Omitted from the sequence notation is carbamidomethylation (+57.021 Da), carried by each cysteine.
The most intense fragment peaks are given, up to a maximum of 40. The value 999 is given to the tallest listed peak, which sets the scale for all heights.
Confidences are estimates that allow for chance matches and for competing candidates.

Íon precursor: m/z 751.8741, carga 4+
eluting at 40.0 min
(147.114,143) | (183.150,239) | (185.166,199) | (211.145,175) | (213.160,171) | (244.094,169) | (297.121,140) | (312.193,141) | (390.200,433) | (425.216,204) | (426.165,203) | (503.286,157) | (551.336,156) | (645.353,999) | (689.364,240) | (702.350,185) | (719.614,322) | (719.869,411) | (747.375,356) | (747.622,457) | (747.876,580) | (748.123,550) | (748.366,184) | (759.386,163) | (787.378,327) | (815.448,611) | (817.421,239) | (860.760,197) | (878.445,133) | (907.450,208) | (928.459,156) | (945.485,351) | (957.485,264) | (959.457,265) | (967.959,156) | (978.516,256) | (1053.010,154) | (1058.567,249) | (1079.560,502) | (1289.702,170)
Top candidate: ERMALEGIGIGSGQLGFSRRYGEDYSR
Confidence in the match: low
Neutral mass: 3003.467 Da
Peak identities:
(147.114,143) unassigned | (183.150,239) unassigned | (185.166,199) unassigned | (211.145,175) unassigned | (213.160,171) unassigned | (244.094,169) unassigned | (297.121,140) unassigned | (312.193,141) unassigned | (390.200,433) unassigned | (425.216,204) y3 | (426.165,203) unassigned | (503.286,157) unassigned | (551.336,156) unassigned | (645.353,999) unassigned | (689.364,240) unassigned | (702.350,185) y19+++ | (719.614,322) y26++++ | (719.869,411) y26++++ isotope | (747.375,356) prec-H2O++++ | (747.622,457) prec-NH3++++ | (747.876,580) prec-NH3++++ isotope | (748.123,550) prec-NH3++++ 2nd isotope | (748.366,184) unassigned | (759.386,163) a7 | (787.378,327) b7 | (815.448,611) unassigned | (817.421,239) unassigned | (860.760,197) b24+++ | (878.445,133) unassigned | (907.450,208) unassigned | (928.459,156) unassigned | (945.485,351) unassigned | (957.485,264) b9 | (959.457,265) unassigned | (967.959,156) y17++ | (978.516,256) unassigned | (1053.010,154) y19++ | (1058.567,249) b20++ | (1079.560,502) unassigned | (1289.702,170) unassigned

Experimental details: Taxonomy: Homo sapiens. Digestion was done with trypsin. Fragmentation method: HCD.